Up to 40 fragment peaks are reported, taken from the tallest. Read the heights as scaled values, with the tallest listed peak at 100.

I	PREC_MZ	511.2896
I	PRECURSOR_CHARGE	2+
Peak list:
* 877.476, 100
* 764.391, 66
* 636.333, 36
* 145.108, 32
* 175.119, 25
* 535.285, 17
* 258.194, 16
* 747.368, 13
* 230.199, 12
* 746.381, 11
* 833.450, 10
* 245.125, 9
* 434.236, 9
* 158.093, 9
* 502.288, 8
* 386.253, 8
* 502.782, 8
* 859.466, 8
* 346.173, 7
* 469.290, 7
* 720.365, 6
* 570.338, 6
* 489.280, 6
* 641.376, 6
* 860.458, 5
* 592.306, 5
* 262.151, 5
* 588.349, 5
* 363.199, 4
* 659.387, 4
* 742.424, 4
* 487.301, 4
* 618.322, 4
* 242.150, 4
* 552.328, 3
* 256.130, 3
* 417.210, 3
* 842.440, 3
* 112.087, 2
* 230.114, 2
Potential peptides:
* (+144.10)-LQTTATSR: 99%
Formula: C39[13C]3H76N13[15N]O15
Precursor error: -3.8 ppm
Intensity explained: 69%
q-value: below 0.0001
Organism: Mus musculus
Observed mass: 1020.565 Da
Residues whose order the peaks leave open: none
Peaks accounted for: 175.119 [y1] | 262.151 [y2] | 363.199 [y3] | 434.236 [y4] | 535.285 [y5] | 636.333 [y6] | 764.391 [y7] | 258.194 [b1] | 386.253 [b2] | 487.301 [b3] | 588.349 [b4] | 659.387 [b5] | 158.093 [y1-17] | 245.125 [y2-17] | 346.173 [y3-17] | 417.210 [y4-17] | 618.322 [y6-18] | 746.381 [y7-18] | 747.368 [y7-17] | 469.290 [b3-18] | 570.338 [b4-18] | 641.376 [b5-18] | 742.424 [b6-18] | 230.199 [a1] | 502.288 [precursor-18^2] | 502.782 [precursor-17^2] | 230.114 [int. QT] | 112.087 [immonium R-17] | 145.108 [cleaved tag]

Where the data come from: The material is from Mus musculus. Proteins were digested with trypsin. For these measurements the instrument was Q Exactive.